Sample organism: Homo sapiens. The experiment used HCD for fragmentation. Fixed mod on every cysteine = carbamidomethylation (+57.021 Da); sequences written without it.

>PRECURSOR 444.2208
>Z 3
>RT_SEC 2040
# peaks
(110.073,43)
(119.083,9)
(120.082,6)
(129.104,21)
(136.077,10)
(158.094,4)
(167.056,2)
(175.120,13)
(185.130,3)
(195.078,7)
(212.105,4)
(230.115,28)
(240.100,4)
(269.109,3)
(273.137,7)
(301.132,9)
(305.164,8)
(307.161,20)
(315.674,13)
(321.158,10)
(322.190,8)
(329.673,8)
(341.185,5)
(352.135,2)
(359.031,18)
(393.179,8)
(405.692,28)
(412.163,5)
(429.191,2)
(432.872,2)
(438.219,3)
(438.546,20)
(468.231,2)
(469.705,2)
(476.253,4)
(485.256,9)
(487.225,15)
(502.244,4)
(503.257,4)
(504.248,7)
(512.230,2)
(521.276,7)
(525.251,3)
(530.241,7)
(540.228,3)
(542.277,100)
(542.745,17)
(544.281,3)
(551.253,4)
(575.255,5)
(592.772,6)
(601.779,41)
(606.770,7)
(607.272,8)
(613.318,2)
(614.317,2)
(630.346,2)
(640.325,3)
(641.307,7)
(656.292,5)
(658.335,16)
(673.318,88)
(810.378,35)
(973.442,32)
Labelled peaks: 110.073: H immonium | 120.082: F immonium | 136.077: Y immonium | 158.094: y1-NH3 | 175.120: y1 | 212.105: TQ-H2O internal | 230.115: TQ internal | 269.109: HM internal | 273.137: YH-CO internal | 301.132: YH internal | 305.164: y2-NH3 | 321.158: b5-NH3++ | 322.190: y2 | 329.673: b5++ | 341.185: b3-NH3 | 352.135: MGY internal | 393.179: TQY internal | 405.692: y6++ | 429.191: QYH internal | 438.219: prec-H2O+++ | 438.546: prec-NH3+++ | 468.231: y3-NH3 | 485.256: y3 | 487.225: y7++ | 504.248: b4-NH3 | 521.276: b4 | 525.251: y4-NH3 | 530.241: TQYH internal | 542.277: y4 | 542.745: y8-NH3++ | 551.253: y8++ | 592.772: y9-H2O++ | 601.779: y9++ | 640.325: b5-H2O | 641.307: b5-NH3 | 656.292: y5-NH3 | 658.335: b5 | 673.318: y5 | 810.378: y6 | 973.442: y7
Rank 1: KTQYHMGYFR (almost certain)
Theoretical neutral mass: 1329.6288 Da
Backbone bonds with an ion: 9 of 9
From protein: Histone PARylation factor 1 (HPF1, Q9NWY4)
Protein positions: 124-133
Species: Homo sapiens
Residues the ladder does not order: none